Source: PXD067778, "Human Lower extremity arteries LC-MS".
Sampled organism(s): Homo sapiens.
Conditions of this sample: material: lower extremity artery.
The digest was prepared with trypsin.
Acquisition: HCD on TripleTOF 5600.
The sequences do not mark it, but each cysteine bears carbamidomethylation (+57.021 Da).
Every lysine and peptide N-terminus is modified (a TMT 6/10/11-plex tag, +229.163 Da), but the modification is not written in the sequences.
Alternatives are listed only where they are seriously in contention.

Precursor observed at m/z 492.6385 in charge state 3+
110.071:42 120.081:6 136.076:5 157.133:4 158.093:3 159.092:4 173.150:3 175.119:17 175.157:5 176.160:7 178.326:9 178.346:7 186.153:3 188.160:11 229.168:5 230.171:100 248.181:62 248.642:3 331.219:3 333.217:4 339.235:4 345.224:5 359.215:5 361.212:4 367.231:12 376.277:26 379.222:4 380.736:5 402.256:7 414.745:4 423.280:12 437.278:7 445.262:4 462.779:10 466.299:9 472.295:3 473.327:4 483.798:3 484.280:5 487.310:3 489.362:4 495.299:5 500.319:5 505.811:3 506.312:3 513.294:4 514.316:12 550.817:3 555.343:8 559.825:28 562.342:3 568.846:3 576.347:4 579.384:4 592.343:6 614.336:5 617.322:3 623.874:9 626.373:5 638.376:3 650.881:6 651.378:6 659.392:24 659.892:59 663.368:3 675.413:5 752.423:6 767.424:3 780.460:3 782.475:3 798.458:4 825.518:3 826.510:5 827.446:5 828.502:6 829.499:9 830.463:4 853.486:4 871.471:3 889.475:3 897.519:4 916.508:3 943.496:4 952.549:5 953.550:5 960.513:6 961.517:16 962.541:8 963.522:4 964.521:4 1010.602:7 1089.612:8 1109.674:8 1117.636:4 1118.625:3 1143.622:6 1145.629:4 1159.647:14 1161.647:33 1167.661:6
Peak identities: -
Top candidate: unknown
Measured neutral mass: 1474.894 Da